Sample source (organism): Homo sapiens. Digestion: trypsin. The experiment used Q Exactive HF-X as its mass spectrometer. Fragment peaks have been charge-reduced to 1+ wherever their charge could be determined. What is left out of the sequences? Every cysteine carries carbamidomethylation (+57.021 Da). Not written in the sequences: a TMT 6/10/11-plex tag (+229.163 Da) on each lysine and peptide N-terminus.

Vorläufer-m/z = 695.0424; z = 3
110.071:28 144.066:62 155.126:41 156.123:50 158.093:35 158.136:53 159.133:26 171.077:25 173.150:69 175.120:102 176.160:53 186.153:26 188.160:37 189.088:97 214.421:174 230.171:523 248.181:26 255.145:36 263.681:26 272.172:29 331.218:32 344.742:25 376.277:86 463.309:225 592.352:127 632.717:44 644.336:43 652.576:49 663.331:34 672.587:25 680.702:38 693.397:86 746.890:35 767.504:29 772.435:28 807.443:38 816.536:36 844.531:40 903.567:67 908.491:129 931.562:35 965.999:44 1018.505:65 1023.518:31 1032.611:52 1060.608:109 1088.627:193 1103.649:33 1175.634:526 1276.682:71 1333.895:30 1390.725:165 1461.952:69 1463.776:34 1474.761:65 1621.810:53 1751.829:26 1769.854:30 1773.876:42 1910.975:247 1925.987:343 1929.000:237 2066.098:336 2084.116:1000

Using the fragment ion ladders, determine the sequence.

Taking the precursor at m/z 695.0424 with its charge of 3+, we get a neutral mass of 2082.105 Da.

The y series is read from the C-terminus and starts from water plus a proton (19.018):
y1 376.277: +357.259 = K(+229.16)
y2 463.309: +87.032 = S
y3 592.352: +129.043 = E
y4 693.397: +101.045 = T
y5 807.443: +114.046 = N
y6 908.491: +101.048 = T
y7 1023.518: +115.027 = D
End of the y ladder to MH+: 1059.59 = a gap that this step does not resolve

In the b series, reading runs from the N-terminus and begins at a proton (1.007):
b 844.531: +843.524 = a gap that this step does not resolve
b 931.562: +87.031 = S
b 1060.608: +129.046 = E
b 1175.634: +115.026 = D
b 1276.682: +101.048 = T
b 1390.725: +114.043 = N

Reading, N- to C-terminus: (843.524 Da)SEDTNTESK (unresolved stretches are given as masses).

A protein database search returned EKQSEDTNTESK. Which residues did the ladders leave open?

Gap 843.524 -> [TMT6plex]-EK[TMT6plex]Q (843.522)
Peptide mass: 2082.105 Da (calculated).

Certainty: very high
Marked peaks:
230.171	intact tag
331.218	a(1)
376.277	y(1)
463.309	y(2)
592.352	y(3)
693.397	y(4)
807.443	y(5)
816.536	a(3)
844.531	b(3)
903.567	a(4)
908.491	y(6)
931.562	b(4)
1023.518	y(7)
1032.611	a(5)
1060.608	b(5)
1175.634	b(6)
1276.682	b(7)
1390.725	b(8)